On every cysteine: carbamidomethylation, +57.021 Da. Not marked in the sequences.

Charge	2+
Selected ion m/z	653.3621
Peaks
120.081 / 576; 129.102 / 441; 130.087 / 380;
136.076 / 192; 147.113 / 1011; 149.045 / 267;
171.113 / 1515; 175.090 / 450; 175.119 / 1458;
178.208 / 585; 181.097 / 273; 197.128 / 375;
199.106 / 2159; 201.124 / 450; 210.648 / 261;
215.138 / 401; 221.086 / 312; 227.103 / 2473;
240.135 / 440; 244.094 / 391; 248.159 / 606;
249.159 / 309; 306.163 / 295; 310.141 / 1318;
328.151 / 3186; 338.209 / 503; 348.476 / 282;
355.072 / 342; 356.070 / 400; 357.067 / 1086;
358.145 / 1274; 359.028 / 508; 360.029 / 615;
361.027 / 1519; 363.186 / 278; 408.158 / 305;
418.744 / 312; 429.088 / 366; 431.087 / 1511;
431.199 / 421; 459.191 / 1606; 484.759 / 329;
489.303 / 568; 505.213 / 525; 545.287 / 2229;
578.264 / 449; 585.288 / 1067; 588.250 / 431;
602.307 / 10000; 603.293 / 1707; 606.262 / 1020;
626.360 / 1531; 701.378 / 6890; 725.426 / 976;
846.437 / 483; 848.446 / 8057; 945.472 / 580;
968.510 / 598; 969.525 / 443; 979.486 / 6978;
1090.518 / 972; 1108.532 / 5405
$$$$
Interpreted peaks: 147.113 is y1 +K; 248.159 is y2 +T; 489.303 is y4 +QI; 626.360 is y5 +H; 725.426 is y6 +V; 968.510 is y8 +DQ; 484.759 is y8^2; 338.209 is b3 +[Gln->pyro-Glu]-QLL; 945.472 is b8; 129.102 is y1-H2O; 130.087 is y1-NH3; 197.128 is a2
ID: [Gln->pyro-Glu]-QLLDQVHQITK
Probability correct: 0.90
PTMs: cyclisation to pyroglutamate on the N-terminus
Elemental formula: C58H96N16O18
Calculated mass: 1304.7089 Da
Mass error: +0.6 ppm
Intensity explained: 10%
Bond coverage: 7 of 10
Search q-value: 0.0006
Precursor neutral mass: 1304.710 Da
Residues the ladder does not order: Q1-L3, D4-Q5

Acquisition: Species listed for the study: Spodoptera frugiperda and Trichoplusia ni. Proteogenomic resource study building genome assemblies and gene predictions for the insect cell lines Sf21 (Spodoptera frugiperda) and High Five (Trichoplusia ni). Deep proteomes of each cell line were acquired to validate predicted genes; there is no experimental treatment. Sample conditions: strain: High Five; material: cells; extract: tryptic peptides, high pH reversed-phase prefractionated; method: MaxQuant Andromeda peak list, HCD FTMS. The digesting enzyme was trypsin. Fragment peaks have been charge-reduced to 1+ wherever their charge could be determined.